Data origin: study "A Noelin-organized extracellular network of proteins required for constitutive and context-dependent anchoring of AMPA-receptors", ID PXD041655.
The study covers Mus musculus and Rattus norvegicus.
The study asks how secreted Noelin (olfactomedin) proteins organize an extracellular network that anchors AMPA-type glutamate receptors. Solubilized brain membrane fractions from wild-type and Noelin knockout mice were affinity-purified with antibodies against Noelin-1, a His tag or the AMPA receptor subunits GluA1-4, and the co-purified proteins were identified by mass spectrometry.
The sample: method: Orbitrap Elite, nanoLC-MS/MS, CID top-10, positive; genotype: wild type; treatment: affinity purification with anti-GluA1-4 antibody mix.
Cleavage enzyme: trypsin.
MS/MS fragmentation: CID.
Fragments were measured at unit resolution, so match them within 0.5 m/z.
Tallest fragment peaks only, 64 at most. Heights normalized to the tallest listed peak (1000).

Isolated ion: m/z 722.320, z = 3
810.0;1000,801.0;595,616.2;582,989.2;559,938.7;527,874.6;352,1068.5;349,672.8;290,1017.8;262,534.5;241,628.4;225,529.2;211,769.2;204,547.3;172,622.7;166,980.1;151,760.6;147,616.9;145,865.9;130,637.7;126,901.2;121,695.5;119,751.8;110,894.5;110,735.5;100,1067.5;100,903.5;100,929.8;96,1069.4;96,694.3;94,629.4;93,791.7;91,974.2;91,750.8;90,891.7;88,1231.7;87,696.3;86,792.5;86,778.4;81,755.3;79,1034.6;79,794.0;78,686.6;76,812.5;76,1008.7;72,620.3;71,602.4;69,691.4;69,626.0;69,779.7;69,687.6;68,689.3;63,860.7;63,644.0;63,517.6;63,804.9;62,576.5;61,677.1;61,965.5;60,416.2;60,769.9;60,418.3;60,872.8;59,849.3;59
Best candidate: SMQSIPC[+57.0215]MSHSSGM[+15.9949]PLGATGL
Confidence in the match: tentative
Could also be: SMQSIPC[+57.0215]M[+15.9949]SHSSGMPLGATGL (tentative)
The peaks do not settle the modification site.
Measured neutral mass: 2163.938 Da
Marked peaks under the best match: b4-H2O+ (416.2) | y5+ (418.3) | b5-H2O+ (529.2) | b5+ (547.3) | y13++ (616.2) | y7+ (628.4) | y7+ iso1 (629.4) | b14++ (769.2) | y16-H2O++ (801.0) | y16++ (810.0) | b16++ (874.6) | b18++ (938.7) | y19++ (974.2) | b19-H2O++ (980.1) | b19++ (989.2) | b20++ (1017.8)